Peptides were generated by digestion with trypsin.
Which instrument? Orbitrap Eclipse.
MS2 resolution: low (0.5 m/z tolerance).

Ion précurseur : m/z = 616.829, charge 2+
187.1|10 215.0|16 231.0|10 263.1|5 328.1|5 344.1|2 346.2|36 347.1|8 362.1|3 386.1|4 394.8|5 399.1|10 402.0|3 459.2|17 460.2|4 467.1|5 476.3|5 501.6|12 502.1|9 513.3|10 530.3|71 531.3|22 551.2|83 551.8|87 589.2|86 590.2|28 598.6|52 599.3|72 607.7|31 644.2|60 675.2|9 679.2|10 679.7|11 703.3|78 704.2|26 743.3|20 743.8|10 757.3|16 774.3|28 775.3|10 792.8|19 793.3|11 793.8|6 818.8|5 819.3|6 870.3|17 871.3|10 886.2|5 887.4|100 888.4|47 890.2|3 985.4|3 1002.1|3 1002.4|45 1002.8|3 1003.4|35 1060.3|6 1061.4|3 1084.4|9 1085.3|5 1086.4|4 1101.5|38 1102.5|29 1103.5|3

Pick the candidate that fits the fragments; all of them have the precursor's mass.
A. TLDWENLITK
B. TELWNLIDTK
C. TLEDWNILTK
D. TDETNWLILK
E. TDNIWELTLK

B (TELWNLIDTK). In terms of matched b and y ions, the counts are 3 for A, 13 for B, 6 for C, 3 for D and 2 for E.

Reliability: very strong, 99%
Peaks accounted for:
y5 589.2
y6 703.3
b4 530.3
b5 644.2
y8 1002.4
p-H2O++ 607.7
y5 13C 590.2
y6 13C 704.2
b4 13C 531.3
y4-NH3 459.2
b7 870.3
b6 757.3
y8++ 501.6
b7 13C 871.3
b2 231.0
y4 476.3
y4-NH3 13C 460.2
b9 1086.4
b8 985.4
b3 344.1